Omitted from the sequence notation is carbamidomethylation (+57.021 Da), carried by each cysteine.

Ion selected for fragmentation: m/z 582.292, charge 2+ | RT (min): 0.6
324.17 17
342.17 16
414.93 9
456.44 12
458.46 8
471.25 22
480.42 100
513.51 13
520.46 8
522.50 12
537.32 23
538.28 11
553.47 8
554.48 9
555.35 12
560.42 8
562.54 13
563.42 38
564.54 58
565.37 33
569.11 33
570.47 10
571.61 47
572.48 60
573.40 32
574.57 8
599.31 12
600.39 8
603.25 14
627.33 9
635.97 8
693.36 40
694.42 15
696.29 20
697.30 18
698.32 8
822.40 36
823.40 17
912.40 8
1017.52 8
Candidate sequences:
  GFHEGVFTAAK (confident, 99%)
Modifications: none | Monoisotopic mass: 1162.5771 Da | Intensity explained: 39% | Cleavages seen: 5 of 10 | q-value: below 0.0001 | Neutral mass: 1162.569 Da
Annotated peaks: 537.32 = y5, 693.36 = y7 +GV, 822.40 = y8 +E, 480.42 = y9(2+) +H, 342.17 = b3 +GFH, 471.25 = b4 +E, 627.33 = b6 +GV, 1017.52 = b10, 324.17 = b3-H2O, 599.31 = a6, 538.28 = y5 13C, 694.42 = y7 13C, 823.40 = y8 13C

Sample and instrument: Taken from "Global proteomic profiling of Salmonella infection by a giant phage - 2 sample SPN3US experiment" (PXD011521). The digestion used trypsin. MS instrument: LTQ Orbitrap Velos. The fragment scans are low resolution (about ±0.5 m/z).